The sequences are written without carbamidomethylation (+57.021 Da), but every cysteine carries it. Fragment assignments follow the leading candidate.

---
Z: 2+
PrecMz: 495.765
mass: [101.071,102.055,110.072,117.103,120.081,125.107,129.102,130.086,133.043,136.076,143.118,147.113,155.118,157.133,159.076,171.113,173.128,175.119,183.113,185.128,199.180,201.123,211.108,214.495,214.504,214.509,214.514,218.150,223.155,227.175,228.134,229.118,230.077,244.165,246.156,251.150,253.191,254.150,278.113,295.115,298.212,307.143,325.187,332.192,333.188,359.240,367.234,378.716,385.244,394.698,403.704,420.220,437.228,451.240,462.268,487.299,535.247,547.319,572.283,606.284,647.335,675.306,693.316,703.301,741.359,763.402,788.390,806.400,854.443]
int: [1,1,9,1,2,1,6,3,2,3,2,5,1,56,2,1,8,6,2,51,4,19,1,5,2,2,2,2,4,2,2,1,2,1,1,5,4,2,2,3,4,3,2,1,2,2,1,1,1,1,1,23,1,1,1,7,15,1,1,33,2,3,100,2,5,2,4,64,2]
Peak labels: 175.119 y1, 333.188 y3, 420.220 y4, 535.247 y5, 606.284 y6, 693.316 y7, 806.400 y8, 403.704 y8++, 185.128 b2, 298.212 b3, 385.244 b4, 675.306 y7-H2O, 788.390 y8-H2O, 394.698 y8-H2O++, 451.240 y9-H2O++, 367.234 b4-H2O, 157.133 a2, 159.076 internal SA, 173.128 internal LS-CO, 183.113 internal LS-H2O, 199.180 internal LL-CO, 201.123 internal LS, 227.175 internal LL
Match: ALLSADSASR 99%
PTMs: none; Chemical formula: C40H71N13O16; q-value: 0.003; Species: Homo sapiens; Peptide ends: one end was not made by the enzyme; Residues whose order the peaks leave open: A1-L2, A8-S9

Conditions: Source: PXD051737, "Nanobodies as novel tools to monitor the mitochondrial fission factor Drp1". The sample was taken from Homo sapiens. Sample conditions: strain: U2OS; material: cell lysate pull-down (bound fraction); extract: nanotrap immunoprecipitation. Protease: trypsin. Acquisition instrument: Q Exactive HF. Processing: isotope clusters collapsed and converted to charge 1; other peaks left as measured.